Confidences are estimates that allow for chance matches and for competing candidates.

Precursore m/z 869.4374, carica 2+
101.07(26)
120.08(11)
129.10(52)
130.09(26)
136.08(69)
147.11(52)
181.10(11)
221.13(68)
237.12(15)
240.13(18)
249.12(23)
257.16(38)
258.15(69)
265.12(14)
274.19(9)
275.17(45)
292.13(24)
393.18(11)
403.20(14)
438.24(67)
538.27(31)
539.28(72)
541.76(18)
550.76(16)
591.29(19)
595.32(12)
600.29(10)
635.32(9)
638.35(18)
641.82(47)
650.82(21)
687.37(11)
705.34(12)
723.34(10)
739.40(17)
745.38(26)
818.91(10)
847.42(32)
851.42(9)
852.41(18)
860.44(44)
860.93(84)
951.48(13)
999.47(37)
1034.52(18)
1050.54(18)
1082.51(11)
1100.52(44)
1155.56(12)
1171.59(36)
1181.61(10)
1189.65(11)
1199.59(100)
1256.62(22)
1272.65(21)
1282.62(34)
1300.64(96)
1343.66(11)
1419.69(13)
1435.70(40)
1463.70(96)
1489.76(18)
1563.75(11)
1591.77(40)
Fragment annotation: 101.07 imm. Q | 120.08 imm. F | 129.10 y1-H2O | 130.09 y1-NH3 | 136.08 imm. Y | 147.11 y1 | 221.13 a2 | 237.12 TY-CO internal | 249.12 b2 | 257.16 y2-H2O | 258.15 y2-NH3 | 265.12 TY internal | 275.17 y2 | 292.13 YQ internal | 393.18 TYQ internal | 438.24 y3 | 539.28 y4 | 541.76 b10-H2O²⁺ | 550.76 b10²⁺ | 591.29 b11-H2O²⁺ | 595.32 y9²⁺ | 600.29 b11²⁺ | 638.35 y5 | 641.82 b12-H2O²⁺ | 650.82 b12²⁺ | 705.34 b7 | 723.34 b13-H2O²⁺ | 739.40 y6 | 745.38 y13²⁺ | 818.91 y14²⁺ | 852.41 b8 | 860.44 prec-H2O²⁺ | 860.93 prec-NH3²⁺ | 999.47 b9 | 1082.51 b10-H2O | 1100.52 b10 | 1171.59 a11 | 1189.65 y9 | 1199.59 b11 | 1282.62 b12-H2O | 1300.64 b12 | 1435.70 a13 | 1463.70 b13 | 1489.76 y13 | 1591.77 b14
Proposed peptides:
1) TFGGADRFFTVTYQK - high
Modifications: none
Chemical formula: C81H116N20O23
Monoisotopic mass: 1736.8522 Da
Intensity explained: 85%
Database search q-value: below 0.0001
Protein match: Phosphonate ABC transporter, periplasmic phosphonate-binding protein, putative (DVU_1937, Q72AQ5)
Protein positions: 286-300
Taxon: Nitratidesulfovibrio vulgaris
Precursor neutral mass: 1736.860 Da
Order not shown by the fragments: G3-D6

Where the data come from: The study's record names Nitratidesulfovibrio vulgaris str. Hildenborough and Methanococcus maripaludis S2. Sample conditions: material: whole cells; medium: CCMA medium, anaerobic, 37 °C; time: stationary phase. Protease used: trypsin. Acquired on Orbitrap Exploris 480 with HCD.